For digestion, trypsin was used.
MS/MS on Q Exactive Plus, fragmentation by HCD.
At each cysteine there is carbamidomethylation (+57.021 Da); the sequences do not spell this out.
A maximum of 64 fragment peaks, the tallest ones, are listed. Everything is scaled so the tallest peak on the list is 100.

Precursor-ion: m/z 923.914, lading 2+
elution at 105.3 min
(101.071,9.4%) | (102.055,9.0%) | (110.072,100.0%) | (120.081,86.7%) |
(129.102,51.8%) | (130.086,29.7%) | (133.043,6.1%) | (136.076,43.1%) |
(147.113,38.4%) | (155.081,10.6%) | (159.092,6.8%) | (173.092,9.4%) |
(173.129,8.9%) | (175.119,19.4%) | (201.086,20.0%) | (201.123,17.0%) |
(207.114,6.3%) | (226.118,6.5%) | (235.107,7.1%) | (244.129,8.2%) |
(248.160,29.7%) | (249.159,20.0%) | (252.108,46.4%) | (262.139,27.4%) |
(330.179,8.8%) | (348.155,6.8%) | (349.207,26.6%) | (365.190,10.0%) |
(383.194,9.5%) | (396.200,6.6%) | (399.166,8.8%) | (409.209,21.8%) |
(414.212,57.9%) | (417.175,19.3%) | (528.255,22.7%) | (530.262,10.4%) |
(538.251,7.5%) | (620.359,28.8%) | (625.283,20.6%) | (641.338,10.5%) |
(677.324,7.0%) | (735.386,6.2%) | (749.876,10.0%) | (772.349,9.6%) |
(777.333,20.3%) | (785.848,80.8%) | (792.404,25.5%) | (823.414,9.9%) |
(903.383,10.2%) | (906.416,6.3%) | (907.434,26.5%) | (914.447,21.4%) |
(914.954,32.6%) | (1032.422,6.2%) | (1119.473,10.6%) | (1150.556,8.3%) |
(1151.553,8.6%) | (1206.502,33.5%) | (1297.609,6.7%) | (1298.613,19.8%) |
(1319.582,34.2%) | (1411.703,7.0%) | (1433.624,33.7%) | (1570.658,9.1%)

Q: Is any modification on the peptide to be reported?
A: No, there is none to report.

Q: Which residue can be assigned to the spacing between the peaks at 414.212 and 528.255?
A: Between the peaks lies a gap of 114.043, matching asparagine (N), for which the residue mass is 114.043.

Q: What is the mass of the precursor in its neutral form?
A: From (m/z − 1.00728) × 2 we get 1845.813 Da.

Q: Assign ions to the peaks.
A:
ion	m/z
y1+	147.11
y2+	262.14
y3+	409.21
y4+	538.25
y5+	625.28
y6+	772.35
y7+	903.38
y8+	1032.42
y9+	1119.47
y10+	1206.50
y11+	1319.58
y12+	1433.62
y13+	1570.66
y13++	785.85
b3+	414.21
b4+	528.26
b5+	641.34
y1-H2O+	129.10
y1-NH3+	130.09
y2-H2O+	244.13
y13-NH3++	777.33
b3-H2O+	396.20
a2+	249.16
internal-LS-CO	173.13
internal-LS	201.12
internal-FS-CO	207.11
internal-FS	235.11
internal-HN	252.11
internal-IHN	365.19
imm E	102.06
imm H	110.07
imm F	120.08
imm Y	136.08

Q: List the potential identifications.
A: YIHNLSSEMFSEFDK
Match confidence: 99%

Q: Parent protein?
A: Prolactin (PRL, P01236), residues 56 to 70.

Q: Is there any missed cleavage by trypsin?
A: No missed sites.